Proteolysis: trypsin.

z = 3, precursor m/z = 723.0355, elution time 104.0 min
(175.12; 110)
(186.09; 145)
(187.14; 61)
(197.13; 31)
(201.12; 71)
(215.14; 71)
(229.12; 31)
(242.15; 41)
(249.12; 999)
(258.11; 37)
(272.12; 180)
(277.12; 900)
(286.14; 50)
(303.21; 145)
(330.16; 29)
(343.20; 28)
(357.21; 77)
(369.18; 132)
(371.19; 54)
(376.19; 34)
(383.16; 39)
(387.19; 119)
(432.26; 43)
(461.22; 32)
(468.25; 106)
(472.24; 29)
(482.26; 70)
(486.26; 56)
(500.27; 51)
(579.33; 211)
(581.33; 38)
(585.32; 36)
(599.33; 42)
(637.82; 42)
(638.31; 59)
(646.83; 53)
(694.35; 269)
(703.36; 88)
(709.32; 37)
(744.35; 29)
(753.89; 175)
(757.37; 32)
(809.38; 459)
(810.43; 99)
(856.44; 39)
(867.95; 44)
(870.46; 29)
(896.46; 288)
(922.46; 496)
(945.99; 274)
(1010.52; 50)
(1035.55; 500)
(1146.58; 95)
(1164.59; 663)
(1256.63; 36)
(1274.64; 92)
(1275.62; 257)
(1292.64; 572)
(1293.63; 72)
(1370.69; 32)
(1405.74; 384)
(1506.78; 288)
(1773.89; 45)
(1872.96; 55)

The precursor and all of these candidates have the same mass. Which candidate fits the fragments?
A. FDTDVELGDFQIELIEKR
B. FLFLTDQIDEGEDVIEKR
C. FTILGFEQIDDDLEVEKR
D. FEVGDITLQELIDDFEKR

D, peptide FEVGDITLQELIDDFEKR. Matched fragment ions of the b and y series: 4 for A, 4 for B, 6 for C and 22 for D.

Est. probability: 0.99
Fragment ions: y1 = 175.12, int. IT-CO = 187.14, int. IT-H2O = 197.13, int. EV-CO = 201.12, int. IT = 215.14, int. EV = 229.12, int. LQ = 242.15, a2 = 249.12, int. QE = 258.11, int. VGD = 272.12, b2 = 277.12, int. EVG = 286.14, y2 = 303.21, int. DIT = 330.16, int. TLQ = 343.20, int. LQE = 371.19, b3 = 376.19, int. GDIT = 387.19, y3 = 432.26, int. TLQE = 472.24, y4 = 579.33, y10-H2O^2 = 637.82, y10-NH3^2 = 638.31, y10^2 = 646.83, y5 = 694.35, y11^2 = 703.36, b7-H2O = 744.35, y12^2 = 753.89, y6 = 809.38, y13^2 = 810.43, y14^2 = 867.95, y15^2 = 896.46, y7 = 922.46, y16^2 = 945.99, y17^2 = 1010.52, y8 = 1035.55, y9-H2O = 1146.58, y9 = 1164.59, y10-H2O = 1274.64, y10-NH3 = 1275.62, y10 = 1292.64, y11 = 1405.74, y12 = 1506.78, y15-H2O = 1773.89, y16-H2O = 1872.96